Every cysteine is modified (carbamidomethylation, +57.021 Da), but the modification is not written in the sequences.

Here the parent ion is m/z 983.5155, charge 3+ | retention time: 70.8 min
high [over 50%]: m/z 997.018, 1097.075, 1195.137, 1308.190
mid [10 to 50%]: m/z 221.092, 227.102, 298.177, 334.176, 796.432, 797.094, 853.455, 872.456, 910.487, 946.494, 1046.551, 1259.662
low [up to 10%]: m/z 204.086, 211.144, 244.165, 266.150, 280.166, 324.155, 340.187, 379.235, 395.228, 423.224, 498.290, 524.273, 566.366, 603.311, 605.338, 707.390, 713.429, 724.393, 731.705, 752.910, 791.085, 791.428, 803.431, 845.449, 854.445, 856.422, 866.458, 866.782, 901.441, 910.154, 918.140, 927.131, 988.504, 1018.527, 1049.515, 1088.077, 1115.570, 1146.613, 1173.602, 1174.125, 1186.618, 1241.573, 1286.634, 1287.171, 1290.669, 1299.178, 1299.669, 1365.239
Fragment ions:
y5	605.34
y14 2+	752.91
y15 2+	796.43
y16 2+	853.46
y17 2+	946.49
y18 2+	997.02
y19 2+	1046.55
y20 2+	1097.08
y21 2+	1146.61
y22 2+	1195.14
y23 2+	1259.66
y24 2+	1308.19
y24 3+	872.46
y25 3+	910.15
b2	221.09
b3	334.18
y18-NH3 2+	988.50
y20-H2O 2+	1088.08
y22-NH3 2+	1186.62
y24-H2O 2+	1299.18
y24-NH3 2+	1299.67
internal LP	211.14
internal PE	227.10
internal PVT-H2O	280.17
internal PVT	298.18
internal PEP	324.16
internal LPE	340.19
internal PEPV	423.22
internal PVTVT	498.29
internal PEPVT	524.27
y25 3+ M+1	910.49
Candidate: GYLPEPVTVTWNSGTLTNGVRTFPSVR (99%)
Modified residues: none
Elemental formula: C133H206N36O40
Precursor error: +1.9 ppm

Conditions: Species sampled: Homo sapiens. enzyme=trypsin. Instrument and fragmentation method: Q Exactive, HCD.